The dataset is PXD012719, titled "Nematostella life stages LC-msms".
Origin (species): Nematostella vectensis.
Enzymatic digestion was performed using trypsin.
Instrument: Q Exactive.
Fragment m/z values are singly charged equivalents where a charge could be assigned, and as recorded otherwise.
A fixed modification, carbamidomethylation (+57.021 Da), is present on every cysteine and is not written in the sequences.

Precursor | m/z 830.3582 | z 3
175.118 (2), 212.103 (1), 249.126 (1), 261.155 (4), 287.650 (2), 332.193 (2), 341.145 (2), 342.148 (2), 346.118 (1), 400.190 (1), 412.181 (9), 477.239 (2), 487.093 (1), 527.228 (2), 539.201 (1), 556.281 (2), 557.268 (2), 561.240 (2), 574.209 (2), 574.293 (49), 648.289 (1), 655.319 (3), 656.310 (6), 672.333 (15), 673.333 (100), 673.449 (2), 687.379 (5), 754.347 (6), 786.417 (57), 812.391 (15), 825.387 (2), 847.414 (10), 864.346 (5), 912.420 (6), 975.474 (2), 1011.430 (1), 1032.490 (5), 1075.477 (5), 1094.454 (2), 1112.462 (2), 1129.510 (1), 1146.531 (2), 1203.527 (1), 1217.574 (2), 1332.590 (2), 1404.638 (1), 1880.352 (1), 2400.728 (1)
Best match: KSNCASSEFTCANGQCIPSSQR, 99%
Modified residues: only the fixed ones | Monoisotopic mass: 2488.0529 Da | Share of listed intensity explained: 28% | Bond coverage: 14 of 21 | Source protein: EGF-like domain-containing protein (NEMVEDRAFT_v1g60176, A7RXU8) | Species: Nematostella vectensis | Observed mass: 2488.053 Da | Order not shown by the fragments: K1-A5, S7-E8, S19-Q21
Fragment ions:
- 175.118: y1
- 477.239: y4
- 574.293: y5
- 287.650: y5++
- 687.379: y6
- 847.414: y7
- 975.474: y8
- 1032.490: y9
- 1146.531: y10
- 1217.574: y11
- 561.240: b5
- 648.289: b6
- 864.346: b8
- 1011.430: b9
- 1112.462: b10
- 556.281: y5-H2O
- 557.268: y5-NH3
- 1129.510: y10-NH3
- 1094.454: b10-H2O
- 346.118: int. NCA